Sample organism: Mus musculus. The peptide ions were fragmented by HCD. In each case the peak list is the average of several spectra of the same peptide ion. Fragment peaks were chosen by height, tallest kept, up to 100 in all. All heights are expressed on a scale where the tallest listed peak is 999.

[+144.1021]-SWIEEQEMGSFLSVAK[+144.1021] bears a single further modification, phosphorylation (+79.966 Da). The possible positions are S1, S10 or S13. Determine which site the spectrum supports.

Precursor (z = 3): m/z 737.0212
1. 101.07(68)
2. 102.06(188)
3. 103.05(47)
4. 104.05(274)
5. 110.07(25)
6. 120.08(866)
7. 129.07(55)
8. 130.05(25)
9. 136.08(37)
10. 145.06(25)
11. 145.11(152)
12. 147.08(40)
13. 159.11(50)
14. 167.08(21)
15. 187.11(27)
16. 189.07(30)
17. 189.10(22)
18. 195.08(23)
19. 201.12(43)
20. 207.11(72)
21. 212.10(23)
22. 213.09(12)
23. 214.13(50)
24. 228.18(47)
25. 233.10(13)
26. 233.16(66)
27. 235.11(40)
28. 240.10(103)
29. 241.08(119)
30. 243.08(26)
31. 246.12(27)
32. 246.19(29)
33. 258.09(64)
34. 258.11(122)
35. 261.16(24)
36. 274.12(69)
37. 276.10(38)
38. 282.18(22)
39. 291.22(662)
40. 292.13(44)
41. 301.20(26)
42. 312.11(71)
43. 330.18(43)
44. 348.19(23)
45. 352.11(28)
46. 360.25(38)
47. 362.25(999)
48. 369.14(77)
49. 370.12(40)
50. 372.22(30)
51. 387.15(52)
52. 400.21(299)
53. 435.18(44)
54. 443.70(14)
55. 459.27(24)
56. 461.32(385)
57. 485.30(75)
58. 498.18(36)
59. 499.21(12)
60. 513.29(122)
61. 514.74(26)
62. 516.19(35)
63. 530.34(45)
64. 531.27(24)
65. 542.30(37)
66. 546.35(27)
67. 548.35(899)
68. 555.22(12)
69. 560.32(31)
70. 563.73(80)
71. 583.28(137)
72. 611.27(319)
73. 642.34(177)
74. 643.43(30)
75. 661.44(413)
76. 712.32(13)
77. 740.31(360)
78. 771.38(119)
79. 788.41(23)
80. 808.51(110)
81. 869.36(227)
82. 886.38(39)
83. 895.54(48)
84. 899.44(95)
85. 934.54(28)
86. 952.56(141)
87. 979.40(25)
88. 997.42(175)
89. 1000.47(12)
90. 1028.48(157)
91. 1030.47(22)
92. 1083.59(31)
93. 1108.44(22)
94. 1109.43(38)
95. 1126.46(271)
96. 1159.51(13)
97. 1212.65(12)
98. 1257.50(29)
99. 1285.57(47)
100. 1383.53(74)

Putting the modification on S1 matches b3 at 611.27, b4 at 740.31 and b7 at 1126.46; putting it on S10 does not. The ions y4 at 548.35, y5 at 661.44 and b4 at 740.31 fit S1 and not S13. Result: site S1, [+144.1021]-S[+79.9663]WIEEQEMGSFLSVAK[+144.1021].

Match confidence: 99%
Peak assignments: 101.07 is Imm-Q | 102.06 is Imm-E | 104.05 is Imm-M | 120.08 is Imm-F | 145.06 is GS internal | 145.11 is cleaved tag | 159.11 is SV-CO internal | 187.11 is SV internal | 189.07 is MG internal | 201.12 is LS internal | 207.11 is SF-CO internal | 233.16 is FL-CO internal | 235.11 is SF internal | 240.10 is EQ-H2O internal | 258.09 is MGS-H2O internal | 258.11 is EQ internal | 261.16 is FL internal | 274.12 is GSF-H2O internal | 276.10 is MGS internal | 291.22 is y1 | 292.13 is GSF internal | 312.11 is b1 | 330.18 is SFL-H2O internal | 348.19 is SFL internal | 362.25 is y2 | 369.14 is EEQ-H2O internal | 387.15 is EEQ internal | 400.21 is b2-H3PO4 | 461.32 is y3 | 498.18 is b2 | 513.29 is b3-H3PO4 | 516.19 is EEQE internal | 530.34 is y4-H2O | 542.30 is y9²⁺ | 548.35 is y4 | 583.28 is a3 | 611.27 is b3 | 642.34 is b4-H3PO4 | 643.43 is y5-H2O | 661.44 is y5 | 712.32 is a4 | 740.31 is b4 | 771.38 is b5-H3PO4 | 808.51 is y6 | 869.36 is b5 | 895.54 is y7 | 899.44 is b6-H3PO4 | 952.56 is y8 | 979.40 is b6-H2O | 997.42 is b6 | 1028.48 is b7-H3PO4 | 1109.43 is b7-NH3 | 1126.46 is b7 | 1212.65 is y10 | 1257.50 is b8 | 1383.53 is b10-H2O